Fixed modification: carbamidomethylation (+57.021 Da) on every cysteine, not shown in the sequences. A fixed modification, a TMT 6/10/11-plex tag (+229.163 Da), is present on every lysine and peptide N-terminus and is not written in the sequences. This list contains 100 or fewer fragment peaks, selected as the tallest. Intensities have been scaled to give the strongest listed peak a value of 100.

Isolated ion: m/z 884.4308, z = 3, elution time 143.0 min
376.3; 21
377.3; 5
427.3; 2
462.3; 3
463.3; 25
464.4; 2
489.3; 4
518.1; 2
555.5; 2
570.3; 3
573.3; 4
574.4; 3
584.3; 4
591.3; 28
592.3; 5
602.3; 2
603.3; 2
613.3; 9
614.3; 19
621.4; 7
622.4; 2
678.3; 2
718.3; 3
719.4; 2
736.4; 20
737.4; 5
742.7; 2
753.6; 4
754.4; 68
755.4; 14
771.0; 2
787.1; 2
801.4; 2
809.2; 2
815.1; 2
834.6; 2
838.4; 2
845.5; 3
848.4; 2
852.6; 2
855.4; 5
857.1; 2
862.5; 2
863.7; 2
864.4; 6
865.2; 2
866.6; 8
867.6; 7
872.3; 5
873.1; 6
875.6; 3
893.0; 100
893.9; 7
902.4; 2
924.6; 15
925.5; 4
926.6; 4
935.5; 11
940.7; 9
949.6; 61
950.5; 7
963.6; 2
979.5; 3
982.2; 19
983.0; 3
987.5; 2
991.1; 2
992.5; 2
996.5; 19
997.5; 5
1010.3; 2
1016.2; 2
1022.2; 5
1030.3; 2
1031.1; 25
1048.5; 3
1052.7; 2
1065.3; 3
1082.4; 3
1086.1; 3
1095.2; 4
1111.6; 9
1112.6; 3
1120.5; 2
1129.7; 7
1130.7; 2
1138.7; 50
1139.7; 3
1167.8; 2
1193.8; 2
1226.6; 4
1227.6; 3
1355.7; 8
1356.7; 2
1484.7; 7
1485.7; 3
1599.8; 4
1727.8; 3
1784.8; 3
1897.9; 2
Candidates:
* DYLDFLDDEEDQGIYQSK [very strong, 99%]
Chemical formula: C112[13C]8H177N23[15N]2O42 | Theoretical neutral mass: 2650.2692 Da | Bond coverage: 14 of 17 | Species: Homo sapiens | Neutral mass: 2650.271 Da
Annotation:
mz,ion
376.3,y1 +K
463.3,y2 +S
591.3,y3 +Q
754.4,y4 +Y
924.6,y6 +GI
771.0,y11^2
1016.2,y15^2
621.4,b3 +DYL
736.4,b4 +D
996.5,b6 +FL
1111.6,b7 +D
1226.6,b8 +D
1355.7,b9 +E
678.3,b9^2
1484.7,b10 +E
1599.8,b11 +D
1727.8,b12 +Q
864.4,b12^2
1784.8,b13 +G
893.0,b13^2
949.6,b14^2 +I
1031.1,b15^2 +Y
1095.2,b16^2 +Q
1138.7,b17^2 +S
573.3,y3-H2O
718.3,b4-H2O
940.7,b14-H2O^2
377.3,y1 13C
464.4,y2 13C
592.3,y3 13C
622.4,b3 13C
755.4,y4 13C
925.5,y6 13C
997.5,b6 13C
1112.6,b7 13C
1227.6,b8 13C
1356.7,b9 13C
1485.7,b10 13C

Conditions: Species of origin: Homo sapiens. Recorded for this sample: strain: SH-SY5Y; material: cell lysate; extract: streptavidin enrichment of probe-labelled proteins. Peptides were produced with trypsin as the protease. Fragmentation: CID; instrument: Orbitrap Fusion Lumos. Fragment masses are of low resolution, good to about 0.5 m/z.